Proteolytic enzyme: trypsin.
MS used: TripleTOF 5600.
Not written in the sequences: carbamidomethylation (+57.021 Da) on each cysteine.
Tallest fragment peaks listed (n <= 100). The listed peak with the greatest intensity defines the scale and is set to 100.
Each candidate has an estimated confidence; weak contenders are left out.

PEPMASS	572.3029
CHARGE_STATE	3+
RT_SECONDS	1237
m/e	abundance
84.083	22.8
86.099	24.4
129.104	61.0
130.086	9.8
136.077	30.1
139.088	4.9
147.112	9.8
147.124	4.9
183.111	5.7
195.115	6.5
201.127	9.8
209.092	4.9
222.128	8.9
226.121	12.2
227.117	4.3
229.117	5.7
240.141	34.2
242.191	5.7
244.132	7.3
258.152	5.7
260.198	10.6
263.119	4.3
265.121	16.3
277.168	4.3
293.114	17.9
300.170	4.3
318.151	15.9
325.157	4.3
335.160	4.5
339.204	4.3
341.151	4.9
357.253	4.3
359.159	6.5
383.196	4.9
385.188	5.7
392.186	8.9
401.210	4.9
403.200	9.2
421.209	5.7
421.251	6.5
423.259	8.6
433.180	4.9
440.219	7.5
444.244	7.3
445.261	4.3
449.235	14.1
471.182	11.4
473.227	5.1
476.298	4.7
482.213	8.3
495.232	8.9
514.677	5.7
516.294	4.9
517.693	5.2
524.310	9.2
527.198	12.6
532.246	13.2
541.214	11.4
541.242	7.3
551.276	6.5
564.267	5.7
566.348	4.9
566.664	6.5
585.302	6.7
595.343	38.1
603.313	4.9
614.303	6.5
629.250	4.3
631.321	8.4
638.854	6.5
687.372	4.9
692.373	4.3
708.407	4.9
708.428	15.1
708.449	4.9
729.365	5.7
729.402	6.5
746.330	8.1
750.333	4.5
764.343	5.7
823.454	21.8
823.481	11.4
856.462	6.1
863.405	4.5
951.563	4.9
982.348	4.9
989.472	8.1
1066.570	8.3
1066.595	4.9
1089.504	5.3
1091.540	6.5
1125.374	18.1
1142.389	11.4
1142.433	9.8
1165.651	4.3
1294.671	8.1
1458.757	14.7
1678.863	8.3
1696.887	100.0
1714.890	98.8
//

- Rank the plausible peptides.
  EKYEVDKDIATYIK (firm)

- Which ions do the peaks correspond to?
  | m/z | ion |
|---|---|
| 86.099 | imm(L/I) |
| 129.104 | y_1-H2O |
| 130.086 | y_1-NH3 |
| 136.077 | imm(Y) |
| 147.112 | y_1 |
| 260.198 | y_2 |
| 325.157 | b_5^2 |
| 403.200 | b_3-H2O |
| 421.209 | b_3 |
| 423.259 | y_3 |
| 449.235 | internal IATY |
| 495.232 | b_8-H2O^2 |
| 524.310 | y_4 |
| 532.246 | b_4-H2O |
| 595.343 | y_5 |
| 631.321 | b_5-H2O |
| 638.854 | y_11-H2O^2 |
| 708.428 | y_6 |
| 746.330 | b_6-H2O |
| 764.343 | b_6 |
| 823.454 | y_7 |
| 951.563 | y_8 |
| 989.472 | b_8-H2O |
| 1066.570 | y_9 |
| 1165.651 | y_10 |
| 1294.671 | y_11 |
| 1714.890 | precursor |

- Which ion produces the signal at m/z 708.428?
  Peak m/z 708.428 -> y_6: the last 6 residues (IATYIK), charge 1+.

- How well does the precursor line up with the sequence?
  Computed m/z 572.3014, giving +2.5 ppm error.

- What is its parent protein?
  Dynein light chain (DYNLL1_3, A0A6A5D1W5), residues 30 to 43 (not unique: other genes encoding it, 1).